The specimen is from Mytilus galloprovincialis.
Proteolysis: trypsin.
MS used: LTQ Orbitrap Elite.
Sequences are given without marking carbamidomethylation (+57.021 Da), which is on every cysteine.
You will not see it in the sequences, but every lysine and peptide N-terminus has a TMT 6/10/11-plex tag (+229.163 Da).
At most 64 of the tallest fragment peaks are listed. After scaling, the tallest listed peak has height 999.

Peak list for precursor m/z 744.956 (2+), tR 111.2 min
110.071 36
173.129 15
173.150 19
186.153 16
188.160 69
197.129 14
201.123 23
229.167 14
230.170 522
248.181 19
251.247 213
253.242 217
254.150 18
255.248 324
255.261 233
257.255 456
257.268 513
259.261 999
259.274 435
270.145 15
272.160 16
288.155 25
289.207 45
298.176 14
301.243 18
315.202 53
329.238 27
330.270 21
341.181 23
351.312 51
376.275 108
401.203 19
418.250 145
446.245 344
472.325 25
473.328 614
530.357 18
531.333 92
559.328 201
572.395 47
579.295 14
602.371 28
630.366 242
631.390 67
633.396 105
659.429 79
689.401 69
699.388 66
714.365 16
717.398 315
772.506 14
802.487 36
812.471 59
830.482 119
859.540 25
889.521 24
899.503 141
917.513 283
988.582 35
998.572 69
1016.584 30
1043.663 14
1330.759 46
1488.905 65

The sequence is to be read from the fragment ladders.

In neutral form, the 2+ precursor at m/z 744.956 has a mass of 1487.897 Da.

Beginning at water plus a proton (19.018), read the y ions from the C-terminus:
y1 376.275: +357.257 = K(+229.16)
y2 473.328: +97.053 = P
y3 572.395: +99.067 = V
y4 659.429: +87.034 = S
y5 772.506: +113.077 = L/I
y6 859.540: +87.034 = S
y8 1043.663: +184.123 = a gap that could be A + L/I
Mass difference, last y ion to MH+: 445.24 = a gap that could be D + T, or E + S, after taking off the terminal +229.16

b series | from N-terminus | start H+ (1.007):
b2 446.245: +445.238 = a gap that could be D + T, or E + S, after taking off the terminal +229.16
b3 559.328: +113.083 = L/I
b4 630.366: +71.038 = A
b5 717.398: +87.032 = S
b6 830.482: +113.084 = L/I
b7 917.513: +87.031 = S
b8 1016.584: +99.071 = V
Last b ion to MH+ minus water: 454.31 = a gap that could be K(+229.16) + P

Reading, N- to C-terminus: [445.238 Da]LASLSVPK (unresolved stretches are given as masses). Any L could be I.

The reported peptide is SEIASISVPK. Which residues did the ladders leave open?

445.238: (+229.16)-SE, 445.238 by calculation
Peptide mass: 1487.896 Da (calculated).

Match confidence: high
Assigned peaks:
- cleaved tag, 230.170
- internal IAS-H2O, 254.150
- internal SIS-H2O, 270.145
- internal IAS, 272.160
- internal SIS, 288.155
- a1, 289.207
- y1, 376.275
- internal EIAS, 401.203
- a2, 418.250
- b2, 446.245
- y2, 473.328
- a3, 531.333
- b3, 559.328
- y3, 572.395
- a4, 602.371
- b4, 630.366
- y4, 659.429
- a5, 689.401
- b5-H2O, 699.388
- b5, 717.398
- y5, 772.506
- a6, 802.487
- b6-H2O, 812.471
- b6, 830.482
- y6, 859.540
- a7, 889.521
- b7-H2O, 899.503
- b7, 917.513
- a8, 988.582
- b8-H2O, 998.572
- b8, 1016.584
- y8, 1043.663
- p, 1488.905